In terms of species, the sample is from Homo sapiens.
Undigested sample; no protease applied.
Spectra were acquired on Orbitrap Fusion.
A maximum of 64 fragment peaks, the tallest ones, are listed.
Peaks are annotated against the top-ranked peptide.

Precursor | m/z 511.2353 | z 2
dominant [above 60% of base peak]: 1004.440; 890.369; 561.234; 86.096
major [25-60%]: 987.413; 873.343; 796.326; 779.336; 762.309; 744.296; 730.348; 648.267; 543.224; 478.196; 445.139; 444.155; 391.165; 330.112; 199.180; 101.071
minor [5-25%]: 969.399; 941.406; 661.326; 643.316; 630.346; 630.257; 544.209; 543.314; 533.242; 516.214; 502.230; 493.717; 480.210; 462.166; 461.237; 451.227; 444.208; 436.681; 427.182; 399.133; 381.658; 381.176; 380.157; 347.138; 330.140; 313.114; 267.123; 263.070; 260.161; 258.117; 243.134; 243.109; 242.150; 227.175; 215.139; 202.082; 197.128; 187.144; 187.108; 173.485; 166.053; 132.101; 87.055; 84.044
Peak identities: y1 132.10; y2 260.16; y4 461.24; b3 347.14; b4 462.17; b5 561.23; b6 648.27; b7 762.31; b8 890.37; y2-H2O 242.15; y2-NH3 243.13; y4-NH3 444.21; b3-NH3 330.11; b4-H2O 444.16; b4-NH3 445.14; b5-H2O 543.22; b5-NH3 544.21; b6-H2O 630.26; b7-H2O 744.30; b8-NH3 873.34; a1 101.07; a5 533.24; prec-H2O^2+ 502.23; internal-VS 187.11; internal-SN 202.08; internal-NQ 243.11; internal-M(ox)D 263.07; internal-SNQ 330.14; immonium Q-NH3 84.04; immonium L/I 86.10; immonium N 87.06
Candidate: QAM(ox)DVSNQL
Confidence: almost certain, 99%
Modified residues: oxidation on M3; Monoisotopic mass: 1020.4546 Da; Precursor error: +1.4 ppm; Share of listed intensity explained: 55%; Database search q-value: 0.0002; Source protein: Glutathione S-transferase Mu 4 (GSTM4, Q03013); Protein positions: 103-111; Species: Homo sapiens; Observed mass: 1020.456 Da